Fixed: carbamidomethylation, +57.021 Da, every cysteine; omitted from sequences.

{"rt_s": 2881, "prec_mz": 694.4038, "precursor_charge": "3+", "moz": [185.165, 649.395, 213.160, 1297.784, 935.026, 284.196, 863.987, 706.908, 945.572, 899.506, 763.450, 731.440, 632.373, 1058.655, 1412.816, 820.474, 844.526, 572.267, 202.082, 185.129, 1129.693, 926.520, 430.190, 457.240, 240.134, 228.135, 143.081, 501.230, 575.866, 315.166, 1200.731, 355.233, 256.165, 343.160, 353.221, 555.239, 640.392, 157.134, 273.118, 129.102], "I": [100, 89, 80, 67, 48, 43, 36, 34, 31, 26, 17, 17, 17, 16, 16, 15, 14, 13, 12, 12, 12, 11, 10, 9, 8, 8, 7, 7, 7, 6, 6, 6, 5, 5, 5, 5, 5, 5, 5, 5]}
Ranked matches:
1. VLAASNLDPAALTLVSRKLE	high, 99%
Mass error: +0.2 ppm
Explained intensity: 94%
Bonds covered: 14 of 19
Precursor neutral mass: 2080.190 Da
Order not shown by the fragments: V1-L2, S16-E20
Marked peaks: 185.17 -> a2; 649.40 -> y12(2+); 213.16 -> b2; 1297.78 -> y12; 935.03 -> y18(2+); 284.20 -> b3; 863.99 -> y16(2+); 706.91 -> y13(2+); 945.57 -> y8; 899.51 -> y17(2+); 763.45 -> y14(2+); 731.44 -> y6; 632.37 -> y5; 1058.66 -> y9; 1412.82 -> y13; 820.47 -> y15(2+); 844.53 -> y7; 202.08 -> SN internal; 185.13 -> LA internal; 1129.69 -> y10; 926.52 -> y18-NH3(2+); 430.19 -> SNLD internal; 240.13 -> PAA internal; 228.14 -> NL internal; 143.08 -> AA internal; 315.17 -> SNL internal; 1200.73 -> y11; 355.23 -> b4; 256.17 -> LAA internal; 343.16 -> NLD internal; 640.39 -> y12-H2O(2+); 157.13 -> LA-CO internal; 273.12 -> ASN internal

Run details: Conditions of this sample: run type: standard. These are HCD spectra. Sample: chemically synthesised peptides.